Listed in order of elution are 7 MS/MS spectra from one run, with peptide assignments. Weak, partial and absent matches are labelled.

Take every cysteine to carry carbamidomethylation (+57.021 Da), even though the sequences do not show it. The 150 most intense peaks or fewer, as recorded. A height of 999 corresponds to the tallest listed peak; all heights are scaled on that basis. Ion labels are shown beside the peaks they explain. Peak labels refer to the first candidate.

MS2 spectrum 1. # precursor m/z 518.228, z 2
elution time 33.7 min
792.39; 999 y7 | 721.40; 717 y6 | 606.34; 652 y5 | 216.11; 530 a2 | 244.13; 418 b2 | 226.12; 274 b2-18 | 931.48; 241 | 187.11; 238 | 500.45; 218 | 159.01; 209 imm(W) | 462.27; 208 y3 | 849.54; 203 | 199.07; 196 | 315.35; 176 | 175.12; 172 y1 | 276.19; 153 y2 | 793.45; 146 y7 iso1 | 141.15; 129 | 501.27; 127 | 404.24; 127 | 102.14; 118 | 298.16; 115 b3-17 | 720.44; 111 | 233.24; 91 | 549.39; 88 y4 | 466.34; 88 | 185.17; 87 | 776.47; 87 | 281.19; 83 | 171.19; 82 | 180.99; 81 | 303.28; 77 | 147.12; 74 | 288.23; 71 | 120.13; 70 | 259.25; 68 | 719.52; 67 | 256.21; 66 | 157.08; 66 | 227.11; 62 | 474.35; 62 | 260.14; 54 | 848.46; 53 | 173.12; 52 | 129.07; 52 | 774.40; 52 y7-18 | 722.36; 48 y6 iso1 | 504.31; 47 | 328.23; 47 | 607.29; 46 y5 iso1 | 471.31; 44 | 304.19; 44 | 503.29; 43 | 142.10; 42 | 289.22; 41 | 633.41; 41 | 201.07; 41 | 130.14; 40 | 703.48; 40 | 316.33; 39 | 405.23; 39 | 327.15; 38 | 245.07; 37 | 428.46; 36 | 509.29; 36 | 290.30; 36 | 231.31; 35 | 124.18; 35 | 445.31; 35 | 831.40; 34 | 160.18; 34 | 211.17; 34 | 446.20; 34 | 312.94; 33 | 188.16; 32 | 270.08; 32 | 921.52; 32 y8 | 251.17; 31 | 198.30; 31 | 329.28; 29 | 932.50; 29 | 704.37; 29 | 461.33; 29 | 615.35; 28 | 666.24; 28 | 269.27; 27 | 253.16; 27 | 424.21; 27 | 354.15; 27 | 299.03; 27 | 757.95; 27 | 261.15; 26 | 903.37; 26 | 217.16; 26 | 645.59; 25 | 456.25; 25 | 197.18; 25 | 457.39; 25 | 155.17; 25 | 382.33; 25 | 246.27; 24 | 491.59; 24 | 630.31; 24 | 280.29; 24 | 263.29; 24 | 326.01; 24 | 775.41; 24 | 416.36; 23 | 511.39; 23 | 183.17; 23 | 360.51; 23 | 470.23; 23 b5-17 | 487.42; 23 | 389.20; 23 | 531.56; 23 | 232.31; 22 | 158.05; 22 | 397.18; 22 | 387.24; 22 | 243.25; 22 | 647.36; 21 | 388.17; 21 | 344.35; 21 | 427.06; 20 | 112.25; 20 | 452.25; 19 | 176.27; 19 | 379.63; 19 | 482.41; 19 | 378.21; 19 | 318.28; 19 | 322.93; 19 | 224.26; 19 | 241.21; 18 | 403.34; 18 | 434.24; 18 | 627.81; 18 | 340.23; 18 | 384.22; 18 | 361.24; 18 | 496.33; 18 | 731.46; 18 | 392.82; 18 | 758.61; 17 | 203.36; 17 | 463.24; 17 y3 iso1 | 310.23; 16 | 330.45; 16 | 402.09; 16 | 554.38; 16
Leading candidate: NEADGSWTR
Estimated probability: 99%
Theoretical neutral mass: 1034.4417 Da | Share of listed intensity explained: 45% | Bonds covered: 8 of 8 | Precursor neutral mass: 1034.441 Da | Order taken from the database: none

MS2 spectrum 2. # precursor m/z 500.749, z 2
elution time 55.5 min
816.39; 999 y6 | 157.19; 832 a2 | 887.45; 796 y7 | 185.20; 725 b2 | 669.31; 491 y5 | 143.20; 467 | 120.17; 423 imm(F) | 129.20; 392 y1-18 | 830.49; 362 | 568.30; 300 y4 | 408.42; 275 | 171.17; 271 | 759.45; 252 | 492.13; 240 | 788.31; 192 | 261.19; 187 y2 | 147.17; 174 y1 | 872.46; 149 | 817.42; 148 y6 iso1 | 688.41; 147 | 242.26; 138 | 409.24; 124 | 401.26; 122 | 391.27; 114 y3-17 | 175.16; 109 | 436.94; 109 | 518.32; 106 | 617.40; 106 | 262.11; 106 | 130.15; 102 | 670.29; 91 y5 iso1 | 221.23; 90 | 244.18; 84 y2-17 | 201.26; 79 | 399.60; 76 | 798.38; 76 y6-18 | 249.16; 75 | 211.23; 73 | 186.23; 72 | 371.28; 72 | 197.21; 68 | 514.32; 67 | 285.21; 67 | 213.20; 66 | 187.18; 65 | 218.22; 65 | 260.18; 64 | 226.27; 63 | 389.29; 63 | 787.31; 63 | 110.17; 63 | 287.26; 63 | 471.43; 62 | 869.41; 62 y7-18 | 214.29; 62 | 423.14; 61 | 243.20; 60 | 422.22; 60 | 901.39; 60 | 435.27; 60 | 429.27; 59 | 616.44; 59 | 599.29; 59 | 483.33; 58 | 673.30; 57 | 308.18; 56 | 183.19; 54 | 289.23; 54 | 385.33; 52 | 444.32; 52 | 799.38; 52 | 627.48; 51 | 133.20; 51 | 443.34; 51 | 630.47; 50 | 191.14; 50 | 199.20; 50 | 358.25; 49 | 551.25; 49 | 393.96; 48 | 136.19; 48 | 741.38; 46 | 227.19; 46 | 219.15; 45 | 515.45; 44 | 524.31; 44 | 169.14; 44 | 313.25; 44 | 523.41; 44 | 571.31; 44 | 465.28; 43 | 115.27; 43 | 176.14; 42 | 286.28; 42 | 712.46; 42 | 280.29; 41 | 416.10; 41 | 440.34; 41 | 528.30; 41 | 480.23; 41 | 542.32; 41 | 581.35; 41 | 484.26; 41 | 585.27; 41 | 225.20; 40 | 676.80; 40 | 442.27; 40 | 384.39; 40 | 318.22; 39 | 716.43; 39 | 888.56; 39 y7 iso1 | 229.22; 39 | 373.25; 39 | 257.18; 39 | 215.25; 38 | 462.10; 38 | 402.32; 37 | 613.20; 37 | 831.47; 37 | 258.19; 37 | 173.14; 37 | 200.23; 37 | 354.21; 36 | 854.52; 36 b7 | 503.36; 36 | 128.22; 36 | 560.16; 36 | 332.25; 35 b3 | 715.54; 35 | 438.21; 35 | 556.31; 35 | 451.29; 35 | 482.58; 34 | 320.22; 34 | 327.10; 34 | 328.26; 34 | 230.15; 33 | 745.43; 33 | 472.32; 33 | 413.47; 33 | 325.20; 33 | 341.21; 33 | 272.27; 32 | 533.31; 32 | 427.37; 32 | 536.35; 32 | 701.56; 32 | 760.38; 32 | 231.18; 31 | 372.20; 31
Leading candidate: IAFTCFNK
Estimated probability: 99%
Theoretical neutral mass: 999.4848 Da | Share of listed intensity explained: 41% | Bonds covered: 6 of 7 | Precursor neutral mass: 999.483 Da | Order taken from the database: C5-F6

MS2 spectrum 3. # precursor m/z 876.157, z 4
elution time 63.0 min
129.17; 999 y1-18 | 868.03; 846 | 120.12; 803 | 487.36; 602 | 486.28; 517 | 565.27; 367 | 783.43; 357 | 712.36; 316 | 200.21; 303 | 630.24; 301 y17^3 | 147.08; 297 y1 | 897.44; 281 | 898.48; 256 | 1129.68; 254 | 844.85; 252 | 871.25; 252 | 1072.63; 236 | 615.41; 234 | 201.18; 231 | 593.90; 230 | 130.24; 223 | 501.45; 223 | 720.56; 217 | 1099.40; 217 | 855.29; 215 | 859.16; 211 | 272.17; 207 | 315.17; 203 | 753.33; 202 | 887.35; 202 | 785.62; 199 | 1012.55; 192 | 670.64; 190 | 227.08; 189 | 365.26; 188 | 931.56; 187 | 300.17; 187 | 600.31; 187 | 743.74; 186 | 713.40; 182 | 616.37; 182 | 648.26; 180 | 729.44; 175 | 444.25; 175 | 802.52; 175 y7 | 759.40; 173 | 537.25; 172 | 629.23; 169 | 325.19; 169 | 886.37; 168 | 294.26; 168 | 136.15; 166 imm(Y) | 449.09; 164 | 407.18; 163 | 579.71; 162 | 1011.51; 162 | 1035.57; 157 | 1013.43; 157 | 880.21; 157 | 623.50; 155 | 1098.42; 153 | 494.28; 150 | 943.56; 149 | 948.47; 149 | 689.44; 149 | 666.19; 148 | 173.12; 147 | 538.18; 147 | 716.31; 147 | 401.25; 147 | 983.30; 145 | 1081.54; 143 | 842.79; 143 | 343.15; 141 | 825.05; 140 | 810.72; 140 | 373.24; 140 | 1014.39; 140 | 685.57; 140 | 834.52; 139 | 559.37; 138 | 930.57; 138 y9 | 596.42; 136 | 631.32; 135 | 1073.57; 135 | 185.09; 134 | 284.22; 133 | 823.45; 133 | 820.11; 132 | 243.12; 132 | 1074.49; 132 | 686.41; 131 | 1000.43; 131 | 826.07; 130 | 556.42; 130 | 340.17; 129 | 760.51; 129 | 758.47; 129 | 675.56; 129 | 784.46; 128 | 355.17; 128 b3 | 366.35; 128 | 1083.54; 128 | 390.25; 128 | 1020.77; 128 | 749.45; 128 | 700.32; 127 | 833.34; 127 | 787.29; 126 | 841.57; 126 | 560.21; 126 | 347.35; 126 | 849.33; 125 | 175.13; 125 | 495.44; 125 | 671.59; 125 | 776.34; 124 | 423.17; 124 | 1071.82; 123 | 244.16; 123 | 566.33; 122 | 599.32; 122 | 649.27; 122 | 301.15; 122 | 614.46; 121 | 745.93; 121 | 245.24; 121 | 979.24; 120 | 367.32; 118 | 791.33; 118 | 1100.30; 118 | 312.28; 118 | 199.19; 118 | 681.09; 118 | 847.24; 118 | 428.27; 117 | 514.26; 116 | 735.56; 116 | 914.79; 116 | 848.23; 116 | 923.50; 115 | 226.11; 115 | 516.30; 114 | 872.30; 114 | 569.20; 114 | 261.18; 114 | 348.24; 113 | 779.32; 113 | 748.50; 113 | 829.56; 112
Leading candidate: (pyro)-QENVYYYITTLNENYHM(ox)PAMPAGAEEGIRK
Estimated probability: 70%
Runners-up: (pyro)-QENVYYYITTLNENYHMPAM(ox)PAGAEEGIRK - 15%
Too few site-determining ions to place the modification firmly.
Precursor neutral mass: 3500.599 Da

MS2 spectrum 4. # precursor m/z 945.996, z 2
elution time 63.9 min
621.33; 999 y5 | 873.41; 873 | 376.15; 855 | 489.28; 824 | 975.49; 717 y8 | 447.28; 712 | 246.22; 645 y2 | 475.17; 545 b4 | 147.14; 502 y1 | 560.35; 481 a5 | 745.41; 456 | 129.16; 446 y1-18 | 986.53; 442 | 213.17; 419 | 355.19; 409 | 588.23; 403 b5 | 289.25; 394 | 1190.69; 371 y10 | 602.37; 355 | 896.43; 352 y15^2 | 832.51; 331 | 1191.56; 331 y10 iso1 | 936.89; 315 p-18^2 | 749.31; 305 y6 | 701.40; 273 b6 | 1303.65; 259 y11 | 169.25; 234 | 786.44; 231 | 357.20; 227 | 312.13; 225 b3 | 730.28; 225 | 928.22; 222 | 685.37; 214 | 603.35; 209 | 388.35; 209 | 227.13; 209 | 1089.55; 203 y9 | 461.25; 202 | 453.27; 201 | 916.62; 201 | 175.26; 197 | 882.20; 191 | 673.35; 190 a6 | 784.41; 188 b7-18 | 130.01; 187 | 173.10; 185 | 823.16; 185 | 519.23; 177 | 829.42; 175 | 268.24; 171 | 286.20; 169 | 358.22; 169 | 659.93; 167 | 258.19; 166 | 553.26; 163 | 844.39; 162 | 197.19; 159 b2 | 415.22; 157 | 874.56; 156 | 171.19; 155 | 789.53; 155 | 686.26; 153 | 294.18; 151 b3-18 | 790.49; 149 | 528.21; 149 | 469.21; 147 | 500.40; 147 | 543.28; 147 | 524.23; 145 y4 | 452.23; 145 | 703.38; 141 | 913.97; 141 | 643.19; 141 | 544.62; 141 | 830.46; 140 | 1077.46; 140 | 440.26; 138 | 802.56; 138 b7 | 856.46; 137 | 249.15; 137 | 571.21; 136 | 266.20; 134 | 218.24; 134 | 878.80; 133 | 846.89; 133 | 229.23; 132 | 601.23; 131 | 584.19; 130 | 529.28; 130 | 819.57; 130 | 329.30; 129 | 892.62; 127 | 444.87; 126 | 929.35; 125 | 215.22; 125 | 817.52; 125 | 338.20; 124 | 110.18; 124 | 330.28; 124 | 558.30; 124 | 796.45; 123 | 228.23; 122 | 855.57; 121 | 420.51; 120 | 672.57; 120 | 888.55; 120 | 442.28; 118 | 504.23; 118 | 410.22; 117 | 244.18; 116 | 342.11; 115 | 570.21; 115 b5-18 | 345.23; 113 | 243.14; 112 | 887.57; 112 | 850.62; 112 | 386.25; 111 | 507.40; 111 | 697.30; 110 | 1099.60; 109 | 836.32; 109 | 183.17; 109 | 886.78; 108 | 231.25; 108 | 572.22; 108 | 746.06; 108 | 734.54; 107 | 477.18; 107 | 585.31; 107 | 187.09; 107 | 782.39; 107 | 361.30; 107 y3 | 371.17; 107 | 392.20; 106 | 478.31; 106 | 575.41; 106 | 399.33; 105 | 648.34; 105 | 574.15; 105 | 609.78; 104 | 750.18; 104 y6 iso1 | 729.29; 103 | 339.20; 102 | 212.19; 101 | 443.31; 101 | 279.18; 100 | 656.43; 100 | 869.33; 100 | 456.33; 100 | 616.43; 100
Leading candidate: VPDYLITNPEKPYDVK
Estimated probability: 99%
Theoretical neutral mass: 1889.9775 Da | Share of listed intensity explained: 28% | Bonds covered: 14 of 15 | Precursor neutral mass: 1889.977 Da | Order taken from the database: P9-E10

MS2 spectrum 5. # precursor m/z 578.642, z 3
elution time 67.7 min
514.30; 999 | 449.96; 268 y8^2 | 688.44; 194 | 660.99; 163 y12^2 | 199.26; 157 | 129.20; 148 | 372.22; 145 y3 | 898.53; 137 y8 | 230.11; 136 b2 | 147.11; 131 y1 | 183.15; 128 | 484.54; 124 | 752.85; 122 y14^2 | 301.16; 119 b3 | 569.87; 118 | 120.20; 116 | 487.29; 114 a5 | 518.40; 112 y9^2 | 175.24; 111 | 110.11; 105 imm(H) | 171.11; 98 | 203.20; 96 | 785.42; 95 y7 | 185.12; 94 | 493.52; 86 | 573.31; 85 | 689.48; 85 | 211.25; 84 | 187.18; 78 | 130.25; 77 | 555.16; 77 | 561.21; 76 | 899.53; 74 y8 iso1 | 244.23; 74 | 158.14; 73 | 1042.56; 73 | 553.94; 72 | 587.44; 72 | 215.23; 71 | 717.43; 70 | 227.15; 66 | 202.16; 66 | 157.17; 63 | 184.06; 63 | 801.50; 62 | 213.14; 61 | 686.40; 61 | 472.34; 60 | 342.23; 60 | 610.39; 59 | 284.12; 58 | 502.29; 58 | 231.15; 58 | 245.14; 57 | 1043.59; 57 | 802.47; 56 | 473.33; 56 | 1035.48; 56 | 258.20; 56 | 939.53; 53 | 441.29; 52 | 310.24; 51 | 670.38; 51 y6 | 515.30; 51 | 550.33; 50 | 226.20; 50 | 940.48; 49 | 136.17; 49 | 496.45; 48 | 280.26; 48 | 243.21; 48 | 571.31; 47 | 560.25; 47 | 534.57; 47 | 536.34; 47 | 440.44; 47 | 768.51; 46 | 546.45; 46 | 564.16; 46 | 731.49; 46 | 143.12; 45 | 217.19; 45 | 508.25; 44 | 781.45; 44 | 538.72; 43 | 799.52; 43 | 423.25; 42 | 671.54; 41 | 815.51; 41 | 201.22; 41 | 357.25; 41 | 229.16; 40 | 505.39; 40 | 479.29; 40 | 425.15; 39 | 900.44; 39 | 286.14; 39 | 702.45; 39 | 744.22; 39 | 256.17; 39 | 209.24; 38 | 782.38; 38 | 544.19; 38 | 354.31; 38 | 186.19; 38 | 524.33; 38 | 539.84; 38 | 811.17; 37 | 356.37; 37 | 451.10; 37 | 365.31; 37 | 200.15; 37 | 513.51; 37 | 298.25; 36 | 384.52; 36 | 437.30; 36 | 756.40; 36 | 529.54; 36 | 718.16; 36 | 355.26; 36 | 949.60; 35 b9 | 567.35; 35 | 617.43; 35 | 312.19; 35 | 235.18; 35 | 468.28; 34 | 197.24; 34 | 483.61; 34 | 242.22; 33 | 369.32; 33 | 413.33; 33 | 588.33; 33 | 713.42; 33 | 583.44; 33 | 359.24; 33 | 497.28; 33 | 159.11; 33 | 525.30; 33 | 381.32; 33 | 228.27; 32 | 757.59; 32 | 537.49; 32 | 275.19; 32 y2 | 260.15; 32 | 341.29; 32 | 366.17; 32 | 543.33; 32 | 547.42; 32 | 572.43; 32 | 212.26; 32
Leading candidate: NDALTLAHIDALNPQK
Estimated probability: 98%
Theoretical neutral mass: 1732.9108 Da | Share of listed intensity explained: 18% | Bonds covered: 10 of 15 | Precursor neutral mass: 1732.904 Da | Order taken from the database: N1-D2, T5-A7, A11-N13

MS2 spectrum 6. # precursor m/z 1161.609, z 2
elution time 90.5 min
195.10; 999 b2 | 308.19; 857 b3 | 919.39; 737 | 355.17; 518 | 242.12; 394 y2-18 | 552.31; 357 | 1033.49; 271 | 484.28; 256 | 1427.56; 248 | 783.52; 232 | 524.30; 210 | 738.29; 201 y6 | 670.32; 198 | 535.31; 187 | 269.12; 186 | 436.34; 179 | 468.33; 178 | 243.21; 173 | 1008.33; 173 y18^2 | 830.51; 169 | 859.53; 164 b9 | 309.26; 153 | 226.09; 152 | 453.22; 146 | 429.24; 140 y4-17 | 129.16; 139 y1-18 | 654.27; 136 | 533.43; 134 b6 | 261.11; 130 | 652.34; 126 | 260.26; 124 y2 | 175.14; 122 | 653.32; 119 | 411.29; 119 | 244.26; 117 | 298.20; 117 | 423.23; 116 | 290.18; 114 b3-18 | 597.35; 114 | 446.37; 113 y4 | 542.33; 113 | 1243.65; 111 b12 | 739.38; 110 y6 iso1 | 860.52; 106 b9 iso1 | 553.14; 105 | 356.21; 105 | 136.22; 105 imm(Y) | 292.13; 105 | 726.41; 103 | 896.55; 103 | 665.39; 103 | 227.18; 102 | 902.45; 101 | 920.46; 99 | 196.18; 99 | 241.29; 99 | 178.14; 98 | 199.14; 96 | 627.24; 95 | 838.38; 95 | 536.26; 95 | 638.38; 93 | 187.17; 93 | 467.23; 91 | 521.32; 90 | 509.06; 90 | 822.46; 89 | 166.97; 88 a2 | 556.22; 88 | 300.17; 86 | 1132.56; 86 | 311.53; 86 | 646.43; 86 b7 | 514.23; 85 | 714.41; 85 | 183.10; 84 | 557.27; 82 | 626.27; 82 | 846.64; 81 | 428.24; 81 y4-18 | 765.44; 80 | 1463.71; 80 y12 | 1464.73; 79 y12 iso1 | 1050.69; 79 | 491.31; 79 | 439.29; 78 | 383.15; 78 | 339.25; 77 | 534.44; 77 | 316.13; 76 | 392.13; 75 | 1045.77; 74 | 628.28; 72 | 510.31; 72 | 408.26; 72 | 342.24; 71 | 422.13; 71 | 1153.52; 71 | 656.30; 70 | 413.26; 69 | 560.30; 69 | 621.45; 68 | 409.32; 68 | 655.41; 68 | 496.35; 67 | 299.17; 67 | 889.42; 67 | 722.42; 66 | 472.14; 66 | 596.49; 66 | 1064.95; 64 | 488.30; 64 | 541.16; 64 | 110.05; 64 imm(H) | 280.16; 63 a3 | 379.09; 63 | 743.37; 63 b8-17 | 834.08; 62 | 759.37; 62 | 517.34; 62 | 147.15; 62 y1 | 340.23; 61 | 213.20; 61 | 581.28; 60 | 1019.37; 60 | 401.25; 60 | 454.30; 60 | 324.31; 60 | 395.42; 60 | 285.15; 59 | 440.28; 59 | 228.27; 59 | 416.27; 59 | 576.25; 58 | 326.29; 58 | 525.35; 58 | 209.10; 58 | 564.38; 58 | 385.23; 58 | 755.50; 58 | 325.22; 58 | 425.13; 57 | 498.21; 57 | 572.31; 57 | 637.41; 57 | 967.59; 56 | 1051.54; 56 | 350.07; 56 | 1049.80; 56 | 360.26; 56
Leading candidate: GHIPGALNVPWTELVYEGELK
Estimated probability: 90%
Theoretical neutral mass: 2321.2056 Da | Share of listed intensity explained: 26% | Bonds covered: 10 of 20 | Precursor neutral mass: 2321.203 Da | Order taken from the database: G1-H2, P4-A6, N8-V9, P10-T12, E13-V15, Y16-E17, G18-E19

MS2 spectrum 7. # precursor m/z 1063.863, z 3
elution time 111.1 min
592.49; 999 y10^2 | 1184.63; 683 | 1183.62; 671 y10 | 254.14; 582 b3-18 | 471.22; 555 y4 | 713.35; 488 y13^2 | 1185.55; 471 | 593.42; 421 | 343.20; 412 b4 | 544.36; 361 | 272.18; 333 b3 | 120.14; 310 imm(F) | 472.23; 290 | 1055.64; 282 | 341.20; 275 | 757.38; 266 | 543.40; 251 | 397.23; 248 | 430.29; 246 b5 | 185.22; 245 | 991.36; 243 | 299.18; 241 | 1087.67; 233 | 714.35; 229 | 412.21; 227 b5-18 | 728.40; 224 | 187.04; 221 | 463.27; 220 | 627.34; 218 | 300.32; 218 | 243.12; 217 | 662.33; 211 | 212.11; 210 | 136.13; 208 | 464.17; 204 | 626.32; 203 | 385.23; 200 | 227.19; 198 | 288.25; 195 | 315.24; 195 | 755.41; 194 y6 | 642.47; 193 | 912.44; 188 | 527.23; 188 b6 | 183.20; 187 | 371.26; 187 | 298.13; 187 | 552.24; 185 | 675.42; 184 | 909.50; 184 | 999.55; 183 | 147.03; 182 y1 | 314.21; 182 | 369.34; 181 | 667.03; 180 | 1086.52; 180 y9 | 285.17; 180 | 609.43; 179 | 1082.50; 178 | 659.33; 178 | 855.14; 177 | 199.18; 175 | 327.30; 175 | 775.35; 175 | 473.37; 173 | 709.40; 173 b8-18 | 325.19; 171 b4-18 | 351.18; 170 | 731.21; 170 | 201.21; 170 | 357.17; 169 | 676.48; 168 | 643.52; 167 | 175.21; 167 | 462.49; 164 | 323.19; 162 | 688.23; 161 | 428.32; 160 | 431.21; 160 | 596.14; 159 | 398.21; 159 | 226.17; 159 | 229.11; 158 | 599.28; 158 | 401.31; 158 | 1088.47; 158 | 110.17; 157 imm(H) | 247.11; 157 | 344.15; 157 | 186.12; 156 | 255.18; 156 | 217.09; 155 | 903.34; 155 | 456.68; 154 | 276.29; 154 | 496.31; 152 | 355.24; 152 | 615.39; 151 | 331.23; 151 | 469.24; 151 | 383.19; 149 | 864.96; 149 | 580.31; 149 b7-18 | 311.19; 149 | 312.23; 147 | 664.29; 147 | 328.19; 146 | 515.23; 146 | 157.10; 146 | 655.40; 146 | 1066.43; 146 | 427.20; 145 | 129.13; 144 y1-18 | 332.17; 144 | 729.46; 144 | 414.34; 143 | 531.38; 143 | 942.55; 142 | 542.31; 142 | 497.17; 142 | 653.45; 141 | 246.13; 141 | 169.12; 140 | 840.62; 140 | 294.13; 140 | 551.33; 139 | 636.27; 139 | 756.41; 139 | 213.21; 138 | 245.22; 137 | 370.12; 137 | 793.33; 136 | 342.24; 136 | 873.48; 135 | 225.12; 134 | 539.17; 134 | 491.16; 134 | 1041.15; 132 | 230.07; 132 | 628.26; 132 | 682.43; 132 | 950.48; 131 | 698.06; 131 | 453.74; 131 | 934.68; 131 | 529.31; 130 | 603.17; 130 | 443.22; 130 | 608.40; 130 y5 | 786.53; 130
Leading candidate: ASLASPAEVDM(ox)LTGCVFGAIPPFSFHPNLK
Estimated probability: 90%
Theoretical neutral mass: 3188.5675 Da | Share of listed intensity explained: 22% | Bonds covered: 11 of 29 | Precursor neutral mass: 3188.567 Da | Order taken from the database: A1-L3, A7-F17, G18-I20, P22-S24, P27-L29

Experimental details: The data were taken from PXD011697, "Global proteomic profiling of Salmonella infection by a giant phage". Biological source: Salmonella phage SPN3US. For digestion, trypsin was used. Instrument of acquisition: Orbitrap Fusion Lumos. Low-resolution MS/MS; allow 0.5 m/z on fragment masses.